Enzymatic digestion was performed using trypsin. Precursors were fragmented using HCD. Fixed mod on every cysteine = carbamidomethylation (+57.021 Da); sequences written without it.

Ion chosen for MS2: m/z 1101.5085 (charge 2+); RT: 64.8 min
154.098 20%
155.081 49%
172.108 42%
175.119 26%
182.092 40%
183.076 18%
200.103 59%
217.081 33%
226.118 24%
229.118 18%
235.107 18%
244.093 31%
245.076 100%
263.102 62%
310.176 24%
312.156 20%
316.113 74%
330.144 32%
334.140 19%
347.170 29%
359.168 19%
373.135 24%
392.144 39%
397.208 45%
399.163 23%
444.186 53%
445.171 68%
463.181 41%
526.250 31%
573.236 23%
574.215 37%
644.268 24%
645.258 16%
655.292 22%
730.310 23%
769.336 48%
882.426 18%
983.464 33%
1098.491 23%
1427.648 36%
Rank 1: QAFDEAISELDTLNEESYK 0.99
Mods: none | Elemental formula: C95H144N22O38 | Calculated monoisotopic mass: 2201.0012 Da | Bond coverage: 11 of 18 | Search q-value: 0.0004 | Neutral mass: 2201.002 Da
Matched peaks: y_2 +YK (310.18), y_3 +S (397.21), y_4 +E (526.25), y_5 +E (655.29), y_6 +N (769.34), y_7 +L (882.43), y_8 +T (983.46), y_9 +D (1098.49), y_12 +SEL (1427.65), b_2 +QA (200.10), b_3 +F (347.17), b_2-H2O (182.09), b_2-NH3 (183.08), b_3-NH3 (330.14), b_4-H2O (444.19), b_4-NH3 (445.17), b_5-NH3 (574.22), b_6-H2O (644.27), a_2 (172.11), internal-SE (217.08), internal-LD (229.12), internal-FD-CO (235.11), internal-NE (244.09), internal-DE (245.08), internal-FD (263.10), internal-DEA (316.11), internal-AFD (334.14), internal-NEE (373.14), internal-FDE (392.14), internal-AFDE (463.18)